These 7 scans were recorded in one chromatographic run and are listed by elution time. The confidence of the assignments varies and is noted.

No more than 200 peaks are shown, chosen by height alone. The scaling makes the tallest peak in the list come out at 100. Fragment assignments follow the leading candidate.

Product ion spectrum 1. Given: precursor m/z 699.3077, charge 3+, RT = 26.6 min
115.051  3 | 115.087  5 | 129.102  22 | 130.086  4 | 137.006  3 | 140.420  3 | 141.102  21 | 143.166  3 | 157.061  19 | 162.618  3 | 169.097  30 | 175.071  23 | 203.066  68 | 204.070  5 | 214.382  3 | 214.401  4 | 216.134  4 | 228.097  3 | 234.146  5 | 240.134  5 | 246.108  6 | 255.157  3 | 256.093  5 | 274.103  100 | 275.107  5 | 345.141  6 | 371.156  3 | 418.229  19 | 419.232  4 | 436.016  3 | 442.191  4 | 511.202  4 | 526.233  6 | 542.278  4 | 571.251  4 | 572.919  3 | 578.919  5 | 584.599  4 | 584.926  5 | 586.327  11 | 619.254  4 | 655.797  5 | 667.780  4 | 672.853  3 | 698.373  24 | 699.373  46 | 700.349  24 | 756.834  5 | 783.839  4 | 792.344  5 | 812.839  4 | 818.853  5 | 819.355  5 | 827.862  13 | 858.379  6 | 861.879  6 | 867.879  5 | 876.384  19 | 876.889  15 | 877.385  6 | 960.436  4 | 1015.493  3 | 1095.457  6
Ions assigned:
m/z 234.15: y2
m/z 418.23: y4
m/z 586.33: y6
m/z 1095.46: y11
m/z 655.80: y13(2+)
m/z 756.83: y15(2+)
m/z 792.34: y16(2+)
m/z 827.86: y17(2+)
m/z 876.38: y18(2+)
m/z 203.07: b2
m/z 274.10: b3
m/z 345.14: b4
m/z 442.19: b5
m/z 129.10: y1-H2O
m/z 130.09: y1-NH3
m/z 216.13: y2-H2O
m/z 783.84: y16-NH3(2+)
m/z 818.85: y17-H2O(2+)
m/z 867.88: y18-NH3(2+)
m/z 256.09: b3-H2O
m/z 175.07: a2
m/z 246.11: a3
m/z 141.10: internal-AP-CO
m/z 169.10: internal-AP
m/z 240.13: internal-AAP
m/z 204.07: b2+i
m/z 275.11: b3+i
m/z 419.23: y4+i
m/z 819.36: y17-H2O(2+)+i
m/z 876.89: y18(2+)+i
m/z 877.39: y18(2+)+2i
Peptide: SDAAPAASDSKPSSAEPAPSSK, carrying a calcium ion in place of two protons (+37.947 Da) at an undetermined site
Estimated confidence: highly likely
Alternatives: none

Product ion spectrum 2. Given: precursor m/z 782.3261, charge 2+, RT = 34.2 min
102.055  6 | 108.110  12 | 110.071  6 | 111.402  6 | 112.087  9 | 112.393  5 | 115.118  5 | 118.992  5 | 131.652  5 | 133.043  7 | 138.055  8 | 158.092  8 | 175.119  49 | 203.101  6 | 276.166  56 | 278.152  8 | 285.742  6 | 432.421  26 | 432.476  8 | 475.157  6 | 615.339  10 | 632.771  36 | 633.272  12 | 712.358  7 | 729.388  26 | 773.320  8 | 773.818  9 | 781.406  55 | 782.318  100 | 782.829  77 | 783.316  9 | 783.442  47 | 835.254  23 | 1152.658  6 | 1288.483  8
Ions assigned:
m/z 175.12: y1
m/z 276.17: y2
m/z 615.34: y5
m/z 729.39: y6
m/z 835.25: b7
m/z 475.16: b8(2+)
m/z 1288.48: b11
m/z 158.09: y1-NH3
m/z 712.36: y6-NH3
m/z 773.32: precursor-H2O(2+)
m/z 773.82: precursor-NH3(2+)
m/z 102.06: E immonium
m/z 110.07: H immonium
m/z 112.09: R-NH3 immonium
m/z 133.04: C(cam) immonium
Peptide: SPDC(+57.02)THDNPLETR, carrying a sodium ion in place of a proton (+21.982 Da) at an undetermined site
Estimated confidence: less likely
Alternatives: none

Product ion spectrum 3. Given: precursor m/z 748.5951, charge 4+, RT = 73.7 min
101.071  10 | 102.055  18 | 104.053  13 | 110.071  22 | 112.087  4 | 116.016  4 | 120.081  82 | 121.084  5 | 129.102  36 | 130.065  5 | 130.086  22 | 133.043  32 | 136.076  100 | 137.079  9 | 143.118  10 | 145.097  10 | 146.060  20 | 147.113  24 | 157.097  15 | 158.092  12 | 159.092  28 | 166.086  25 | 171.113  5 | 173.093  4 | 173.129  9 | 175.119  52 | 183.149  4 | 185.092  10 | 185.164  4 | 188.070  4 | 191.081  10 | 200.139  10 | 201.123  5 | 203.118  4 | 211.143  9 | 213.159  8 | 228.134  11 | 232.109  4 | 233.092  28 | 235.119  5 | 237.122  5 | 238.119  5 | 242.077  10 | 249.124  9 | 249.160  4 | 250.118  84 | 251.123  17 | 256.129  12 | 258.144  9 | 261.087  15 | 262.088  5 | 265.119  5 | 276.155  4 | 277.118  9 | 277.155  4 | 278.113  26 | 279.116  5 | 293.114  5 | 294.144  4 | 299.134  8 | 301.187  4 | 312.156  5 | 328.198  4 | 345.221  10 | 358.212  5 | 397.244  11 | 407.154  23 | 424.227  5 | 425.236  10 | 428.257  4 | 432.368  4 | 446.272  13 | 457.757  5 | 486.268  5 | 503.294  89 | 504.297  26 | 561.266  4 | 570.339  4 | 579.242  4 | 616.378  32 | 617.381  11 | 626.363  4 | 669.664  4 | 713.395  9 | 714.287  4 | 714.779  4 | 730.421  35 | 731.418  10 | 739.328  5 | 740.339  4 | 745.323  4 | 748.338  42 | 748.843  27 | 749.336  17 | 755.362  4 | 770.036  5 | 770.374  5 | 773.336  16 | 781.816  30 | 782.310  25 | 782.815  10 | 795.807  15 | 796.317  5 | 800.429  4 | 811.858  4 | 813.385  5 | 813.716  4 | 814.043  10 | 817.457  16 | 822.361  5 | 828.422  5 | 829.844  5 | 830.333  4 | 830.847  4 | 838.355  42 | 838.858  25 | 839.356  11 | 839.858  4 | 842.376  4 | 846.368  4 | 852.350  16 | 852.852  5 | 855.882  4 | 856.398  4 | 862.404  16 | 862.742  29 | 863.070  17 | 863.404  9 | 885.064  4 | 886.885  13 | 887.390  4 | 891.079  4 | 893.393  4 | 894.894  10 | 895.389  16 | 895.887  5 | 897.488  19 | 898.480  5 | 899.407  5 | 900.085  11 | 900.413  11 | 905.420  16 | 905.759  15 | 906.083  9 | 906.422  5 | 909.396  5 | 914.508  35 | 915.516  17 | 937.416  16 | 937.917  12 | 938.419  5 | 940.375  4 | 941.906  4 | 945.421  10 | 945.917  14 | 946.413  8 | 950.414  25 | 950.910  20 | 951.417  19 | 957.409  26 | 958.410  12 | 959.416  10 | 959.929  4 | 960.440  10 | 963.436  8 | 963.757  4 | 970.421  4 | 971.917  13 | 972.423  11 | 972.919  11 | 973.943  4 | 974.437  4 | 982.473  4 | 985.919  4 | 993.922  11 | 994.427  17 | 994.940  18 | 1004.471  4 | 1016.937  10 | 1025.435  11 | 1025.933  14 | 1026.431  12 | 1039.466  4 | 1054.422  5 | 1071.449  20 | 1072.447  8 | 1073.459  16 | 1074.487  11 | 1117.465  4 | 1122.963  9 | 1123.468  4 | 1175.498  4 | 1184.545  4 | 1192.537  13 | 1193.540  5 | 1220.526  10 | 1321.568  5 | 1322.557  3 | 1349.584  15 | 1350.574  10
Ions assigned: no assignments
Peptide: unknown

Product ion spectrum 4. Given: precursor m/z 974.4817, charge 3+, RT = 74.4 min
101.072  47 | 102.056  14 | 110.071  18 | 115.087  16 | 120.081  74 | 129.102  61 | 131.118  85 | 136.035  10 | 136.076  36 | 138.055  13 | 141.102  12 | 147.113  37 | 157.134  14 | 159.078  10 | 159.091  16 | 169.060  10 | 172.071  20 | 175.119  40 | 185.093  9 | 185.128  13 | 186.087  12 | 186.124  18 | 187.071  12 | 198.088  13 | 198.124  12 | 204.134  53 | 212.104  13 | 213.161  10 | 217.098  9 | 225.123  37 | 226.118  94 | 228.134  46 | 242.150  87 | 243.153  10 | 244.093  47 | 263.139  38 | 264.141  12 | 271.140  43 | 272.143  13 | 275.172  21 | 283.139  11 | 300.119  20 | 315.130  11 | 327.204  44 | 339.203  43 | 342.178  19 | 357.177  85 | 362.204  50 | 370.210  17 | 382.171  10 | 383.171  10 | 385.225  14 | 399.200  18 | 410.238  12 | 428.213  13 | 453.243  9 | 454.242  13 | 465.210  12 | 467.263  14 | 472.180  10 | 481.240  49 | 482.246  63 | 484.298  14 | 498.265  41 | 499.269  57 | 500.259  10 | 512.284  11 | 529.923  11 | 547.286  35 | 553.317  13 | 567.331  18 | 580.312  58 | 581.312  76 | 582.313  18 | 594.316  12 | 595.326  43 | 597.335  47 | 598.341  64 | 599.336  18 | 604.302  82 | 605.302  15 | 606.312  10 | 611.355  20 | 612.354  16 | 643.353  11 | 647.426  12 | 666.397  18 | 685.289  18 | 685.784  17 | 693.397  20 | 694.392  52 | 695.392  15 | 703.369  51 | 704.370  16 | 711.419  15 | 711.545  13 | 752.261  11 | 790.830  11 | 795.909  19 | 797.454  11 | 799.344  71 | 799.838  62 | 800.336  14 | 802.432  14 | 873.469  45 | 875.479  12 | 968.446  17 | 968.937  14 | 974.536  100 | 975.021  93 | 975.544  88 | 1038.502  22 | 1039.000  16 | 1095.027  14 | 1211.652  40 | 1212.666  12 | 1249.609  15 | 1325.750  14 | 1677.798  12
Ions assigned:
m/z 147.11: y1
m/z 204.13: y2
m/z 275.17: y3
m/z 362.20: y4
m/z 547.29: y6
m/z 604.30: y7
m/z 703.37: y8
m/z 802.43: y9
m/z 873.47: y10
m/z 1211.65: y13
m/z 795.91: y16(2+)
m/z 1038.50: y21(2+)
m/z 1095.03: y22(2+)
m/z 242.15: b2
m/z 357.18: b3
m/z 428.21: b4
m/z 129.10: y1-H2O
m/z 186.12: y2-H2O
m/z 597.34: y13-H2O(2+)
m/z 225.12: b2-NH3
m/z 315.13: internal-QDA
m/z 327.20: internal-AVVG
m/z 339.20: internal-LPQ
m/z 342.18: internal-VGGQ
m/z 370.21: internal-AIGQ
m/z 410.24: internal-PQIA
m/z 101.07: Q immonium
m/z 120.08: F immonium
m/z 243.15: b2+i
m/z 605.30: y7+i
m/z 704.37: y8+i
m/z 1039.00: y21(2+)+i
Peptide: LQDAFSAIGQNADLDLPQIAVVGGQSAGK, carrying a calcium ion in place of two protons (+37.947 Da) at an undetermined site
Estimated confidence: highly likely
Alternatives: none

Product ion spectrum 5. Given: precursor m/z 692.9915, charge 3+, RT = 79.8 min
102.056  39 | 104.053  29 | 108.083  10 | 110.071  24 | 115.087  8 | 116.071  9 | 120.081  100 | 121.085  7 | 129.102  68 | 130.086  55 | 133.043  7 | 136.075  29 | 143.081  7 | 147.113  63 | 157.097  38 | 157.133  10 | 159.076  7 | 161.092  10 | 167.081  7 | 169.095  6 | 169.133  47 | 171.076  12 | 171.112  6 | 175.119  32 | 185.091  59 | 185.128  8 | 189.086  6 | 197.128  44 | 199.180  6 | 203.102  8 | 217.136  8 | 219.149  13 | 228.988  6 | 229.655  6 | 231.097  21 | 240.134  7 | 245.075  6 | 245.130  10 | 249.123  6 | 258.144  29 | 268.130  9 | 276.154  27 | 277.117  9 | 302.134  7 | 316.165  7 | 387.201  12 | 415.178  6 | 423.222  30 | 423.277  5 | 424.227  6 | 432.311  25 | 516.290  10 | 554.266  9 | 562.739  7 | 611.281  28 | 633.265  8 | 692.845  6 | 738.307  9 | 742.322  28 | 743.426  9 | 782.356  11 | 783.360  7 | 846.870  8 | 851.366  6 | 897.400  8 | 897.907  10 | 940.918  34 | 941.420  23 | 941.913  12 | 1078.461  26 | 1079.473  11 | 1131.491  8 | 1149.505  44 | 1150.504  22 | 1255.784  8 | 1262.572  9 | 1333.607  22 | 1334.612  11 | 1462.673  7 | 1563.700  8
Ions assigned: no assignments
Peptide: unidentified

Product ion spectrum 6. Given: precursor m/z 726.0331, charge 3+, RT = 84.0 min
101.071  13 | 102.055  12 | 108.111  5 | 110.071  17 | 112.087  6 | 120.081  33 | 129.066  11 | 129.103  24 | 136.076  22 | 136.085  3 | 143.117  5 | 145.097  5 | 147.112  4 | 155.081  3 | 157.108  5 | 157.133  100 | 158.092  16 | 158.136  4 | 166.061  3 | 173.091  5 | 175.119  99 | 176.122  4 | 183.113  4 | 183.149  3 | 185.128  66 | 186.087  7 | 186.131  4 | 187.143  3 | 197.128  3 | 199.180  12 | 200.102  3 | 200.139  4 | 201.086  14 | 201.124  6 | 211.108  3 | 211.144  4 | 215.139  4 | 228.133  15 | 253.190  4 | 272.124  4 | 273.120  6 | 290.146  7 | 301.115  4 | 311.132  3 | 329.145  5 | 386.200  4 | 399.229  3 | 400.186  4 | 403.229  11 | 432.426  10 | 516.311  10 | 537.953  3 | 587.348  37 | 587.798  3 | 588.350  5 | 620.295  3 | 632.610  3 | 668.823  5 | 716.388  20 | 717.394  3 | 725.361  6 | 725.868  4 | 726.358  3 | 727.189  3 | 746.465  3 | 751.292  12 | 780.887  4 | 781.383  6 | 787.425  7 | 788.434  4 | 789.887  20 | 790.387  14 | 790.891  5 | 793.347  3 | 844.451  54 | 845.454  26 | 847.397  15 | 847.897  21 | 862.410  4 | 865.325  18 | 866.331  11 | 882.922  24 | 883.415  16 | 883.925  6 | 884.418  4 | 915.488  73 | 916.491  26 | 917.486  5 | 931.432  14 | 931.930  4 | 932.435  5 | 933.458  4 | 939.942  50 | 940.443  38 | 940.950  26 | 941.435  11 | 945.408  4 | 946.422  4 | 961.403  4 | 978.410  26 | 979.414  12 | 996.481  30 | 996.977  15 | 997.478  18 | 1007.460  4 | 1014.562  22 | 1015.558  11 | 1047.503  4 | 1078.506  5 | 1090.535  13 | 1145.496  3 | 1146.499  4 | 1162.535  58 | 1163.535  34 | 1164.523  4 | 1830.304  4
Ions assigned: no assignments
Peptide: no confident match

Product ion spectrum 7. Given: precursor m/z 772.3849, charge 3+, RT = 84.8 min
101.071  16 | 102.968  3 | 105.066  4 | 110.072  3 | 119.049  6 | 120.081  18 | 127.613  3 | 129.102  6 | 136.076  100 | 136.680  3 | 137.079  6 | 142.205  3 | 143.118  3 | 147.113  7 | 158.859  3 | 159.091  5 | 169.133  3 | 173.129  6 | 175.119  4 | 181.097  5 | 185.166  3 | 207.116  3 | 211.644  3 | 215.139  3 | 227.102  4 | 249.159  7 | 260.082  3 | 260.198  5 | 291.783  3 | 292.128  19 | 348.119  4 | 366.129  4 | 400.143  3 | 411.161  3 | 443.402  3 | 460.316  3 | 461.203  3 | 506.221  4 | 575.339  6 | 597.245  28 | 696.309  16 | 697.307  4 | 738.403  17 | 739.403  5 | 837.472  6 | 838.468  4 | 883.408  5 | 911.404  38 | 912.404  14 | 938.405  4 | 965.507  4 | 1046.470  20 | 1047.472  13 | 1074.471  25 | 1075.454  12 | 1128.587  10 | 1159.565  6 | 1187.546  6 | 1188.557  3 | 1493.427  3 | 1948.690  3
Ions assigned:
m/z 147.11: y1
m/z 260.20: y2
m/z 460.32: y4
m/z 575.34: y5
m/z 738.40: y6
m/z 837.47: y7
m/z 1128.59: y9
m/z 597.25: b5
m/z 696.31: b6
m/z 911.40: b8
m/z 1074.47: b9
m/z 1187.55: b10
m/z 129.10: y1-H2O
m/z 883.41: a8
m/z 1046.47: a9
m/z 227.10: internal-PE
m/z 292.13: internal-QY
m/z 348.12: internal-YDS-H2O
m/z 366.13: internal-YDS
m/z 506.22: internal-QVYD
m/z 101.07: Q immonium
m/z 136.08: Y immonium
m/z 137.08: Y immonium+i
m/z 697.31: b6+i
m/z 739.40: y6+i
m/z 838.47: y7+i
m/z 912.40: b8+i
m/z 1047.47: a9+i
m/z 1188.56: b10+i
Peptide: C(+39.99)RAPEVSQYIYQVYDSILK
Estimated confidence: more likely than not
Alternatives: none

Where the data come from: The sample is from Mus musculus. Recorded for this sample: strain: C57BL/6J; material: hippocampus; time: 7 days after status epilepticus induction. The digestion used trypsin. These spectra were measured on Q Exactive.